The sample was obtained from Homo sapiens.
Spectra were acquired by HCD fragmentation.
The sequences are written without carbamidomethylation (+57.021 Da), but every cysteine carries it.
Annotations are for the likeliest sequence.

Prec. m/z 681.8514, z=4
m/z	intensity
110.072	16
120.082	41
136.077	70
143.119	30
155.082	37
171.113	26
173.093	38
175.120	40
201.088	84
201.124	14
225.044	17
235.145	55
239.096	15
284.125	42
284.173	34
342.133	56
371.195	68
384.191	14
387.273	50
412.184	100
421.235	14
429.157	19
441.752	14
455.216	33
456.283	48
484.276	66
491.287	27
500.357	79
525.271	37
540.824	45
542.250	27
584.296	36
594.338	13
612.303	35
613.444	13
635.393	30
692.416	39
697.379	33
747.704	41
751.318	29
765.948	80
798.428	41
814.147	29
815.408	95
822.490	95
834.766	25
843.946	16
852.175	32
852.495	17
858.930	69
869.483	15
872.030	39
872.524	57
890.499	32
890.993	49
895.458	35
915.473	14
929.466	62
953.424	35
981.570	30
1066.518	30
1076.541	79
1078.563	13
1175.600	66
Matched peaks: imm. H at 110.072 | imm. F at 120.082 | imm. Y at 136.077 | a2 at 173.093 | b2 at 201.088 | internal-PGE at 284.125 | y2 at 284.173 | internal-PED at 342.133 | b4 at 371.195 | internal-PGEQ at 412.184 | y3 at 421.235 | internal-PEDI at 455.216 | a5 at 456.283 | b5 at 484.276 | internal-PGEQI at 525.271 | y4 at 584.296 | internal-PGEQIS at 612.303 | y5 at 697.379 | y19(3+) at 747.704 | y6 at 798.428 | y13(2+) at 815.408 | y14(2+) at 858.930 | b9 at 895.458 | y15(2+) at 915.473 | y7 at 929.466 | y8 at 1076.541 | y9 at 1175.600
Proposed sequence: AELGIPGEQISPEDIVFMTIYHHK
P(correct): 99%
Modifications: none
Monoisotopic mass: 2723.3629 Da
Precursor error: +5.0 ppm
Cleavages seen: 14 of 23
Taxon: Homo sapiens
Precursor neutral mass: 2723.376 Da
Order not fixed by the main ion series: A1-E2, L3-G4, P6-Q9, P12-I15, H23-K24